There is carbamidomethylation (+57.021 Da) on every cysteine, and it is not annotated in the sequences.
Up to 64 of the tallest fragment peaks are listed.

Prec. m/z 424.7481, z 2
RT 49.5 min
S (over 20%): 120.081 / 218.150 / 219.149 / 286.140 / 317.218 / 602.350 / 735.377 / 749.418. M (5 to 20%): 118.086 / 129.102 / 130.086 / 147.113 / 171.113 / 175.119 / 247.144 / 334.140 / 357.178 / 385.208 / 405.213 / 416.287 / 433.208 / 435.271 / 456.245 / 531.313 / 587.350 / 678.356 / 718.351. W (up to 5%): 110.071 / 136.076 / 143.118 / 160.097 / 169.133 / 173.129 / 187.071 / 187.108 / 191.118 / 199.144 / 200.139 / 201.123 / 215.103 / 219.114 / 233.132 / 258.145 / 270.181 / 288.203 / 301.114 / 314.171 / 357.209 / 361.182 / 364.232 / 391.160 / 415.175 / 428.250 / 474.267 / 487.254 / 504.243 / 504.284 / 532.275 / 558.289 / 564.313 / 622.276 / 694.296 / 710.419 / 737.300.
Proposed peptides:
#1 VFADVVAK	very high
Modifications: none | Elemental formula: C40H65N9O11 | Calculated mass: 847.4804 Da | Mass error: +1.5 ppm | Matched intensity: 77% | Backbone bonds with an ion: 7 of 7 | Protein match: Aspartate--tRNA(Asp/Asn) ligase (aspS, A0A857DHC8) | Position in protein: 312-319 | Protein's organism: Dehalobacter restrictus | Measured neutral mass: 847.482 Da
Fragment matches:
immonium F: 120.081
a2: 219.149
y6: 602.350
y7: 749.418
int ADV: 286.140
y2: 218.150
y3: 317.218
y4: 416.287
int FAD: 334.140
int ADVV: 385.208
b4: 433.208
y5: 531.313
y1: 147.113
b2: 247.144
a4: 405.213
y1-H2O: 129.102
y1-NH3: 130.086
int VA: 171.113
a5: 504.284
int VA-CO: 143.118
int FA-CO: 191.118
b5: 532.275
y2-H2O: 200.139
int DV: 215.103
int DVV: 314.171
int FA: 219.114
int DV-CO: 187.108
int VV: 199.144
int VVA: 270.181
y2-NH3: 201.123
int AD: 187.071

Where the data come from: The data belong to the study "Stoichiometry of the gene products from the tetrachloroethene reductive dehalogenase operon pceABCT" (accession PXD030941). The sample derives from Dehalobacter restrictus. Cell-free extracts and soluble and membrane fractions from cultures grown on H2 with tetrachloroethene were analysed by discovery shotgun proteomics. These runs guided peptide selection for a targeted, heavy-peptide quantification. Cleavage enzyme: trypsin. The mass spectrometer used was Orbitrap Exploris 480, with HCD as the fragmentation method.